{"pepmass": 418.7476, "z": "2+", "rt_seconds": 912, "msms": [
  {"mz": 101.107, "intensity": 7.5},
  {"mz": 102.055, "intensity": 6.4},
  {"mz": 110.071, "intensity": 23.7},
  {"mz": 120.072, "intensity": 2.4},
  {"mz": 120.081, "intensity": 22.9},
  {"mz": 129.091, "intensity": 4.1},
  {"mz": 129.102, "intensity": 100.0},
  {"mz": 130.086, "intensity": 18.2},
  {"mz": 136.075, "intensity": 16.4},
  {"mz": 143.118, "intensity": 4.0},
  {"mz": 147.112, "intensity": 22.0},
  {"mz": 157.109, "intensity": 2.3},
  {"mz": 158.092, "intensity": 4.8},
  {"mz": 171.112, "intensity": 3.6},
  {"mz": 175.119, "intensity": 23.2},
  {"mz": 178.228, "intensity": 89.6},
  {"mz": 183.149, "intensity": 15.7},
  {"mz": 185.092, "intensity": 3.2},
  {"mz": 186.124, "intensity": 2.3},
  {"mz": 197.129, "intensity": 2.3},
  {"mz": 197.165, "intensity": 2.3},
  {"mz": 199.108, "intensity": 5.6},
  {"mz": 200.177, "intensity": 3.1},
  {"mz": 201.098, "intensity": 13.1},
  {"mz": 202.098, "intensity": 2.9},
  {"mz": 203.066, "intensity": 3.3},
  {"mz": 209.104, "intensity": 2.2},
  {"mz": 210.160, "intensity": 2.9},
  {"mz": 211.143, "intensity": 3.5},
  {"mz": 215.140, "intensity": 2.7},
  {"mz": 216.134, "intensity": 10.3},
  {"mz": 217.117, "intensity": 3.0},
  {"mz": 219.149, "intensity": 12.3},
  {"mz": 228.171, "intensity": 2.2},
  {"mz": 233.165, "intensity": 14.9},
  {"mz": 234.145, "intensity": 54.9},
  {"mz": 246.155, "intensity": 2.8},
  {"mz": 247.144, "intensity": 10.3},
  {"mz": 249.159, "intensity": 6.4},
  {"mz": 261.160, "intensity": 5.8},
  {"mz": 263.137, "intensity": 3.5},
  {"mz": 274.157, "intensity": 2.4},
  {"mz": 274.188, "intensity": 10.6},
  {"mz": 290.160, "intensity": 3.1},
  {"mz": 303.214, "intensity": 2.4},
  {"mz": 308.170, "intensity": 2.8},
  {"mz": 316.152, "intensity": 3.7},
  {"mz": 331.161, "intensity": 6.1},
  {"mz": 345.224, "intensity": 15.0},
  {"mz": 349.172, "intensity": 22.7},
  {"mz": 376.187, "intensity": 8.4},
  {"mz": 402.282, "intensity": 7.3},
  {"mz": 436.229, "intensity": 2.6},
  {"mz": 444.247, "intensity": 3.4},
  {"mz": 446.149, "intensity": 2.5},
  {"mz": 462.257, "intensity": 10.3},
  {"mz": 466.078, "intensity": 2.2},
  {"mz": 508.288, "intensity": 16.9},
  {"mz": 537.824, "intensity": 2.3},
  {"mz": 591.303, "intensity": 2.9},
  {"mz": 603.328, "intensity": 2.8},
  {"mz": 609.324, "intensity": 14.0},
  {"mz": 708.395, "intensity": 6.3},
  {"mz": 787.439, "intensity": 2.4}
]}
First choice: KVFLDSK
Confidence in the match: 99%
Mods: none
Elemental formula: C39H65N9O11
Mass error: +0.3 ppm
Share of listed intensity explained: 47%
From protein: Small ribosomal subunit protein eS7y (RPS7B, Q9M885)
Residues: 152-158
Organism: Arabidopsis thaliana
Neutral mass: 835.481 Da
Cleavage: one end was not made by the enzyme
Order taken from the database: none
Matched peaks:
101.107 a1
120.081 F immonium
129.102 y1-H2O
130.086 y1-NH3
147.112 y1
200.177 a2
210.160 b2-H2O
211.143 b2-NH3
216.134 y2-H2O
217.117 y2-NH3
228.171 b2
234.145 y2
316.152 int(LDS)
331.161 y3-H2O
349.172 y3
376.187 int(FLD)
444.247 y4-H2O
462.257 y4
609.324 y5
708.395 y6

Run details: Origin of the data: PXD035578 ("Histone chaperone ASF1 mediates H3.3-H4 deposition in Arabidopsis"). The specimen is from Arabidopsis thaliana. Sample details: strain: Col-0; method: IP-MS, 140 min gradient, Orbitrap. The proteins had been digested by trypsin. The fragments were produced by HCD.